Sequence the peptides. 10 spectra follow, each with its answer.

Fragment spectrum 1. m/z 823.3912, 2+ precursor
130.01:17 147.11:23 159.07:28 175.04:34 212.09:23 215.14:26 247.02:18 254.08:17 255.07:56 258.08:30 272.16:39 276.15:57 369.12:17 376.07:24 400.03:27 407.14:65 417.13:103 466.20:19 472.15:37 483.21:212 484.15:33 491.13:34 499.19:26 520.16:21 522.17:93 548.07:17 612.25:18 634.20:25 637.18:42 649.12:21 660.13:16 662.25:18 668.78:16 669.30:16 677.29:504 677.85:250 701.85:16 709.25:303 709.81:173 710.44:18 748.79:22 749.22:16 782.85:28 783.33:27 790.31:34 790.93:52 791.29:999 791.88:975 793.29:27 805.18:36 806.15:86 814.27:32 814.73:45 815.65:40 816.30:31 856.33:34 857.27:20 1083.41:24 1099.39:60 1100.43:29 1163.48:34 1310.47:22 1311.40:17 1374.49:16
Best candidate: LDNRYQPM(ox)EPNPR (very likely, 90%)
Theoretical neutral mass: 1644.7678 Da; Organism: Homo sapiens; Residues whose order the peaks leave open: L1-D2, N3-R4, P7-M8, P10-N11
Ion assignments: {"y1": 175.04, "b2-NH3": 212.09, "y2-H2O": 254.08, "y2-NH3": 255.07, "y2": 272.16, "y4-NH3": 466.20, "y4": 483.21, "y4 M+1": 484.15, "b4": 499.19, "y5": 612.25, "a5": 634.20, "b5": 662.25, "y11(2+)": 709.25, "b6": 790.31, "parent-H2O(2+)": 814.27, "y7": 856.33, "y7 M+1": 857.27, "b9": 1163.48}

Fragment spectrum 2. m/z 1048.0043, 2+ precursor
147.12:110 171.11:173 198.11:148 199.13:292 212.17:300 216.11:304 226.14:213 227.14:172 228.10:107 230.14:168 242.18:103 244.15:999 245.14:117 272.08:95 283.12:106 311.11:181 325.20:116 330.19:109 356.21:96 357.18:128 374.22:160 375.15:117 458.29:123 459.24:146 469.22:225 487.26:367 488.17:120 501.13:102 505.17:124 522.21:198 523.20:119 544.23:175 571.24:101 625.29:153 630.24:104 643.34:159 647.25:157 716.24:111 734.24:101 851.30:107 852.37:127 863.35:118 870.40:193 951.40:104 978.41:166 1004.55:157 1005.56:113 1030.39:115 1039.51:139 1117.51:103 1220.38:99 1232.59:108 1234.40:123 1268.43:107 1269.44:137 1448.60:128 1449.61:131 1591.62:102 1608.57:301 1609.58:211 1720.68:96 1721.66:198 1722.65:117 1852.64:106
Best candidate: ASSKIC(cam)SEDIEC(cam)SGLTIPK (near certain, 99%)
Theoretical neutral mass: 2093.9973 Da; Organism: Homo sapiens; Residues whose order the peaks leave open: A1-K4, E11-G14, T16-I17
Ion assignments: {"y1": 147.12, "y2-H2O": 226.14, "y2": 244.15, "b4-H2O": 356.21, "y3 or b4-NH3": 357.18, "b4": 374.22, "y4": 458.29, "a5": 459.24, "b5-H2O": 469.22, "b5": 487.26, "b5 M+1": 488.17, "y5": 571.24, "b6-NH3": 630.24, "b6": 647.25, "b7-H2O": 716.24, "b7": 734.24, "b8": 863.35, "b9": 978.41, "y9": 1004.55, "y9 M+1": 1005.56, "y10": 1117.51, "y11": 1232.59, "y13": 1448.60, "b13-H2O": 1449.61, "y14": 1608.57, "y14 M+1": 1609.58, "b16-H2O": 1720.68, "y15 or b16-NH3": 1721.66}

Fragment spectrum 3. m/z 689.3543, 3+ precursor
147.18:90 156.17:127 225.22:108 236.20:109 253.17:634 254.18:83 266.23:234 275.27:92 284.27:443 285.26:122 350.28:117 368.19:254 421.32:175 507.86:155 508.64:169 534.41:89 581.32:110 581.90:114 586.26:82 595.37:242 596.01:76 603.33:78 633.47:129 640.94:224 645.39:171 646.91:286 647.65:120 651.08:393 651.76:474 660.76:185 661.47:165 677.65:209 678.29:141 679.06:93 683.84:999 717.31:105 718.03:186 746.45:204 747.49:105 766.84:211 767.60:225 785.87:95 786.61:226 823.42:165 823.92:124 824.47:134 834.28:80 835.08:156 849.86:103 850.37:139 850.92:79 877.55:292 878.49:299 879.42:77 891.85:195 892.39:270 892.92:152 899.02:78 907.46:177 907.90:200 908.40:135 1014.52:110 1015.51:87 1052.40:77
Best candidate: DHDKSKGHFHMIVIHHK (near certain, 99%)
Theoretical neutral mass: 2065.0428 Da; Organism: Homo sapiens; Residues whose order the peaks leave open: K4-H8
Ion assignments: {"y1": 147.18, "a2": 225.22, "b2": 253.17, "y2-H2O": 266.23, "y2": 284.27, "b3": 368.19, "y3": 421.32, "y8(2+)": 507.86, "y4": 534.41, "y9(2+)": 581.32, "b10(2+) or b15(3+)": 595.37, "y5": 633.47, "y16(3+)": 651.08, "parent-H2O(3+)": 683.84, "b12(2+)": 717.31, "y6": 746.45, "y6 M+1": 747.49, "b13(2+)": 766.84, "b14(2+)": 823.42, "y14(2+)": 850.37, "y7": 877.55, "y15(2+)": 907.46, "b9": 1052.40}

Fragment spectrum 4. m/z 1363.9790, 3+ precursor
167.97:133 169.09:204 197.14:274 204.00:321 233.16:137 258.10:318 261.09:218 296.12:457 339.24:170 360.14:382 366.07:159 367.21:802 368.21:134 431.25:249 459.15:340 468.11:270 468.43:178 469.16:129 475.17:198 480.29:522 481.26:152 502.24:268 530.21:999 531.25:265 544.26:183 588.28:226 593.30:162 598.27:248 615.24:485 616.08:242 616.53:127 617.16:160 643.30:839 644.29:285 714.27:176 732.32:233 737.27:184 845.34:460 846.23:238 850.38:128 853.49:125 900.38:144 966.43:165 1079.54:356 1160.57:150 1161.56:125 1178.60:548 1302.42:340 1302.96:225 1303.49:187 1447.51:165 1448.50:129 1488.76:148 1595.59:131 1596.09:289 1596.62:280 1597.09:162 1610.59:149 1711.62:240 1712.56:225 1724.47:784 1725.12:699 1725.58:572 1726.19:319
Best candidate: YPVVAIPC(cam)PITYLPVC(cam)GSDYITYGNEC(cam)HLC(cam)TESLK (very likely, 90%)
Theoretical neutral mass: 4088.9032 Da; Organism: Homo sapiens; Residues whose order the peaks leave open: Y1-P2, P7-C8, P9-L13, P14-I21, G24-H28, C30-K35
Ion assignments: {"a2": 233.16, "b2": 261.09, "b3": 360.14, "a4": 431.25, "b4": 459.15, "a5": 502.24, "b5": 530.21, "b5 M+1": 531.25, "b6": 643.30, "b6 M+1": 644.29, "y6": 737.27, "y7": 850.38, "b8": 900.38, "y22(2+)": 1302.42, "y12": 1447.51, "y12 M+1": 1448.50, "y27(2+)": 1596.09, "y13": 1610.59, "y14": 1711.62, "y14 M+1": 1712.56, "y29(2+)": 1724.47}

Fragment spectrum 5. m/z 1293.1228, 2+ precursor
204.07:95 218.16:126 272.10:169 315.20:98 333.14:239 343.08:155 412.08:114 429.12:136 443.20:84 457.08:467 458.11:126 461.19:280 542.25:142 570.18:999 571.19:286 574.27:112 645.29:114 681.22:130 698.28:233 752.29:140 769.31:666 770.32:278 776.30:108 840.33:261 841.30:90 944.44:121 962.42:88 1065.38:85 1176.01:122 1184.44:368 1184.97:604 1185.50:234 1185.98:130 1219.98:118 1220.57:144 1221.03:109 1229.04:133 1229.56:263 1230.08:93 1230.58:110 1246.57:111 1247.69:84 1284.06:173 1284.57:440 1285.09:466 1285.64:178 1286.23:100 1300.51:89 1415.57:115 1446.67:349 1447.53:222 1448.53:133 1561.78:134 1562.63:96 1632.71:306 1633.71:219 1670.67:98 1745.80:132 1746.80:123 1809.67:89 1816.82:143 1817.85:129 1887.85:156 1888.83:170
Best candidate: (pyro)-QC(cam)ANLQAAIADAEQRGEMALKDAK (near certain, 99%)
Theoretical neutral mass: 2584.2374 Da; Residues whose order the peaks leave open: Q1-C2, A12-E13, Q14-R15, G16-E17
Ion assignments: {"y2": 218.16, "b2": 272.10, "a3 or y3-H2O": 315.20, "y3": 333.14, "b3": 343.08, "a4": 429.12, "y4-H2O": 443.20, "b4": 457.08, "b4 M+1": 458.11, "y4": 461.19, "a5": 542.25, "b5": 570.18, "b5 M+1": 571.19, "y5": 574.27, "y6": 645.29, "b6-NH3": 681.22, "b6": 698.28, "b7-NH3": 752.29, "b7": 769.31, "b7 M+1": 770.32, "y7": 776.30, "b8": 840.33, "b8 M+1": 841.30, "y9-H2O or y18(2+)": 944.44, "y9": 962.42, "b22(2+)": 1184.97, "b23(2+)": 1219.98, "y11-NH3": 1229.56, "y11": 1246.57, "y11 M+1": 1247.69, "parent-H2O(2+)": 1284.57, "parent-NH3(2+)": 1285.09, "y13": 1446.67, "y13 M+1": 1447.53, "y14": 1561.78, "y14 M+1": 1562.63, "y15": 1632.71, "y15 M+1": 1633.71, "y16": 1745.80, "y16 M+1": 1746.80, "b17": 1809.67, "y17": 1816.82, "y17 M+1": 1817.85, "y18": 1887.85, "y18 M+1": 1888.83}

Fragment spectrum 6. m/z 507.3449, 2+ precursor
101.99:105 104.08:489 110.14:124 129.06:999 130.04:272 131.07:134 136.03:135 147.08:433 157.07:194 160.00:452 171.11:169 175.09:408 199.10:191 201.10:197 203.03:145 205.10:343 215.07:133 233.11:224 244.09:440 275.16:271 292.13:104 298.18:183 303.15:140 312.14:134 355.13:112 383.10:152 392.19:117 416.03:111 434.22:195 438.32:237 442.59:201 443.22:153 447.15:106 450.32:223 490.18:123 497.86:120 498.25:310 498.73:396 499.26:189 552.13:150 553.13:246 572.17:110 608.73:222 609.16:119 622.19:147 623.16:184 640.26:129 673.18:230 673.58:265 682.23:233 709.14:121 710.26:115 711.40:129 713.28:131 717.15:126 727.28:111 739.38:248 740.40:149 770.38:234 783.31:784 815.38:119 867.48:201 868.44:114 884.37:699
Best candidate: VVAIKSIRK (very likely, 95%)
Theoretical neutral mass: 1012.6757 Da; Organism: Homo sapiens; Residues whose order the peaks leave open: A3-I4, K5-I7
Ion assignments: {"y1-H2O": 129.06, "y1": 147.08, "a2": 171.11, "b2": 199.10, "y2": 303.15, "b4": 383.10, "parent-H2O(2+)": 498.73, "b7": 711.40, "y7": 815.38, "b8": 867.48, "b8 M+1": 868.44}

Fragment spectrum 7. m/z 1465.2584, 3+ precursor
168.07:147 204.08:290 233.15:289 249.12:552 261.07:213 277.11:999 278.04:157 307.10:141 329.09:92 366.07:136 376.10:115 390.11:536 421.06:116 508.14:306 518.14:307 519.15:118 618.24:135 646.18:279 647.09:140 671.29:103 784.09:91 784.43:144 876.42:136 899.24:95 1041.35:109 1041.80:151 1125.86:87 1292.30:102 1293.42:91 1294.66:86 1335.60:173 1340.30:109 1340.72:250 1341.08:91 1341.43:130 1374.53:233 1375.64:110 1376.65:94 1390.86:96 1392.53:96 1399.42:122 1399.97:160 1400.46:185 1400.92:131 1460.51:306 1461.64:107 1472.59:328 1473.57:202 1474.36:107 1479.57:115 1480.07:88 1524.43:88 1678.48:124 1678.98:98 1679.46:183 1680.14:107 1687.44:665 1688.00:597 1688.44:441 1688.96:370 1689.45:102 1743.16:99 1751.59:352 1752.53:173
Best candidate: LYVPYEQGAPC(cam)ASC(cam)PDNC(cam)DDGLC(cam)TNGC(cam)KYEDLYSNC(cam)K (very likely, 90%)
Theoretical neutral mass: 4392.7473 Da; Organism: Homo sapiens; Residues whose order the peaks leave open: L1-Y2, P4-A9, P10-C14, P15-D20, G21-C23, T24-E30, C36-K37
Ion assignments: {"a2": 249.12, "b2": 277.11, "y2": 307.10, "b3": 376.10, "y3": 421.06, "y4": 508.14, "b5-H2O": 618.24, "y5": 671.29, "y6": 784.43, "y14(2+) or b7-NH3": 876.42, "y7": 899.24, "y17(2+)": 1041.35, "y34(3+)": 1340.30, "y23(2+)": 1399.97, "y11 or y24(2+)": 1479.57, "y28(2+)": 1687.44, "y14": 1751.59, "y14 M+1": 1752.53}

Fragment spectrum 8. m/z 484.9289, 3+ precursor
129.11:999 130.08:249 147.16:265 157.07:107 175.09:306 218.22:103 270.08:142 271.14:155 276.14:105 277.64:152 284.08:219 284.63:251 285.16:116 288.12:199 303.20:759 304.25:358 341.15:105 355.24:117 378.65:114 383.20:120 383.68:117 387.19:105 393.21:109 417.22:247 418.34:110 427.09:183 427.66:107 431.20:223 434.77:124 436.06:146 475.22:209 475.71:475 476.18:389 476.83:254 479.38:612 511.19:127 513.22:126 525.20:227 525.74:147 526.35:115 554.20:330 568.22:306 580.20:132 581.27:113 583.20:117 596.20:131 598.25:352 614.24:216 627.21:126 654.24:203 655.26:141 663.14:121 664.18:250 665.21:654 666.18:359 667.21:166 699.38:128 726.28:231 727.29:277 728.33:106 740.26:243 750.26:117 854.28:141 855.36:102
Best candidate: MRPQTLKGHQEK (near certain, 99%)
Theoretical neutral mass: 1451.7667 Da; Organism: Homo sapiens; Residues whose order the peaks leave open: M1-R2, P3-Q4, G8-H9
Ion assignments: {"y1-H2O": 129.11, "y1": 147.16, "b2-H2O": 270.08, "y4(2+) or b2-NH3": 271.14, "y2": 276.14, "b2": 288.12, "b4": 513.22, "b9(2+)": 525.20, "y5-H2O or b10-H2O(2+)": 580.20, "y10(2+)": 583.20, "b5-H2O": 596.20, "y5": 598.25, "b5": 614.24, "b11(2+)": 654.24, "y6": 726.28, "b6": 727.29, "b6 M+1": 728.33}

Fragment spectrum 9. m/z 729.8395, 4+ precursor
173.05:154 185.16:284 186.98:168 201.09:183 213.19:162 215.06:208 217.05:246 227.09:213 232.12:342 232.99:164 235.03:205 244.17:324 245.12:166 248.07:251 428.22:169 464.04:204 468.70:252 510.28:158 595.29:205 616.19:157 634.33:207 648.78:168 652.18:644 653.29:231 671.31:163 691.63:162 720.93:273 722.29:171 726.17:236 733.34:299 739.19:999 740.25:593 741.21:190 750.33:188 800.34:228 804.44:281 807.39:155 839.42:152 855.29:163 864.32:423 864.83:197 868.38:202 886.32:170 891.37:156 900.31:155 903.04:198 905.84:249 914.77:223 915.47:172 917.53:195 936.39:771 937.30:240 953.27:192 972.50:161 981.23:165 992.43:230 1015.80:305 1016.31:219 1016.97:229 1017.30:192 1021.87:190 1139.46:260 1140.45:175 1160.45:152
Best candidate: AC(cam)LENLGLKHIFSEDTSDFSGMSETK (very likely, 90%)
Theoretical neutral mass: 2915.3317 Da; Organism: Homo sapiens; Residues whose order the peaks leave open: A1-C2, L3-D15, S17-D18, S23-E24, T25-K26
Ion assignments: {"b2": 232.12, "y2": 248.07, "y4": 464.04, "y5": 595.29, "y6": 652.18, "y6 M+1": 653.29, "y7-NH3": 722.29, "y7": 739.19, "y7 M+1": 740.25, "b15(2+)": 864.32, "y8-H2O": 868.38, "y8": 886.32, "b16(2+)": 914.77, "b18(2+)": 1015.80}

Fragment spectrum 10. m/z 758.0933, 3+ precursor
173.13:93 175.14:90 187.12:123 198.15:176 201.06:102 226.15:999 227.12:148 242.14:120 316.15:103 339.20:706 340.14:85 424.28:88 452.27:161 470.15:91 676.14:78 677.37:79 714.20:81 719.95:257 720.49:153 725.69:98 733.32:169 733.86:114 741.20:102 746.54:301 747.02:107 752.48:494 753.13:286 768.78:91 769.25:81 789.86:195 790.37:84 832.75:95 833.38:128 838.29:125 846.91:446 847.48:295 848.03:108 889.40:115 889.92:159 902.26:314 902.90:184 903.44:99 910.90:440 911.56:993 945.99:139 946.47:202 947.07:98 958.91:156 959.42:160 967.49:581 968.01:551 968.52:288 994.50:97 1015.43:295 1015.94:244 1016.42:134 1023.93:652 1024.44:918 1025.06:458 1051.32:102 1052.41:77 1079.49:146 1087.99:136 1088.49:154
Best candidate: PQLLQNINGIIEAFRRYAR (near certain, 99%)
Theoretical neutral mass: 2271.2600 Da; Organism: Homo sapiens; Residues whose order the peaks leave open: N8-A18
Ion assignments: {"y1": 175.14, "a2": 198.15, "b2": 226.15, "b3": 339.20, "b4": 452.27, "b6-NH3": 677.37, "y12(2+)": 733.32, "parent-H2O(3+)": 752.48, "y13(2+)": 789.86, "y14(2+)": 846.91, "y15(2+)": 910.90, "y16(2+)": 967.49, "y17(2+)": 1024.44, "y18(2+)": 1088.49}

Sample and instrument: Sample species: Homo sapiens. Pilot clinical proteomics study testing whether proteins measured in residual ThinPrep cervical cytology samples (notably MCM3 and EVPL) can discriminate women with no lesion (NILM), ASC-US and low-grade lesion or worse (≥LSIL). These runs are the label-free DDA shotgun analyses of individual patient ThinPrep samples, measured in monthly batches on two Orbitrap instruments; targeted PRM was used for quantification. Protease used: trypsin. Fragment masses are of low resolution, good to about 0.5 m/z.